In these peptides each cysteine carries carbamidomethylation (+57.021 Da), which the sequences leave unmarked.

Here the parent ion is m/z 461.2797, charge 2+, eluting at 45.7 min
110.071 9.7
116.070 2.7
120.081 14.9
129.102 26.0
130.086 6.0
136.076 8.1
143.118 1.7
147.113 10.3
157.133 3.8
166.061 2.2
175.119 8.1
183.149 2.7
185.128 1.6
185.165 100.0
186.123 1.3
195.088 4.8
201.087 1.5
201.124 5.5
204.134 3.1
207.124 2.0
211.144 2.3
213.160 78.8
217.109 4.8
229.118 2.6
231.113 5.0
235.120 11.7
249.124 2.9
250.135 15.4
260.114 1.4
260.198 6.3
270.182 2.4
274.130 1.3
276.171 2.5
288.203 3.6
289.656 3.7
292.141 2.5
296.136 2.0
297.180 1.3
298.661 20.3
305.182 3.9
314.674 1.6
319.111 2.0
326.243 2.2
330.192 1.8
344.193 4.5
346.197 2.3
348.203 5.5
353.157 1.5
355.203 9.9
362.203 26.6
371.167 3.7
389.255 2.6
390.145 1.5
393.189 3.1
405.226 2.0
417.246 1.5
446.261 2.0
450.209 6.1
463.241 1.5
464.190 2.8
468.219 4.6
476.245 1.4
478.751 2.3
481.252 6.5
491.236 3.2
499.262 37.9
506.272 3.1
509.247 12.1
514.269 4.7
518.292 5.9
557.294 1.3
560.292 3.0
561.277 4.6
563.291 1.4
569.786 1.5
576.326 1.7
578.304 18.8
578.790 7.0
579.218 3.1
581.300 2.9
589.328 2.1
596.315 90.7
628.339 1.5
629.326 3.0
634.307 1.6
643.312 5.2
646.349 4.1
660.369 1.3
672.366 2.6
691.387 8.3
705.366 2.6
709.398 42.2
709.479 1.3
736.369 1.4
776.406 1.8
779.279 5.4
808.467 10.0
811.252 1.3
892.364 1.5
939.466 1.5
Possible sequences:
#1 LVLPHGTGK, almost certain, 99%
Chemical formula: C42H72N12O11
Calculated mass: 920.5444 Da
Precursor mass error: +0.5 ppm
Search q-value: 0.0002
Observed mass: 920.545 Da
Cleavage: one end was not made by the enzyme
Residues whose order the peaks leave open: none
Fragment ions: 185.165 a2, 596.315 y6, 213.160 b2, 709.398 y7, 499.262 y5, 362.203 y4, 129.102 y1-H2O, 298.661 y6²⁺, 578.304 y6-H2O, 250.135 y5²⁺, 235.120 int PH, 147.113 y1, 808.467 y8, 355.203 y7²⁺, 110.071 Imm-H, 691.387 y7-H2O, 481.252 y5-H2O, 450.209 int PHGTG, 130.086 y1-NH3, 348.203 int LPH, 195.088 int HG, 344.193 y4-H2O, 305.182 y3, 289.656 y6-H2O²⁺, 204.134 y2, 393.189 int PHGT, 183.149 int LP-CO, 292.141 int PHG, 211.144 int LP, 346.197 y7-H2O²⁺, 326.243 b3, 296.136 int HGT, 405.226 int LPHG, 207.124 int PH-CO, 353.157 int HGTG, 186.123 y2-H2O

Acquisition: Cleavage enzyme: trypsin. Fragmentation: HCD; instrument: Orbitrap Exploris 480.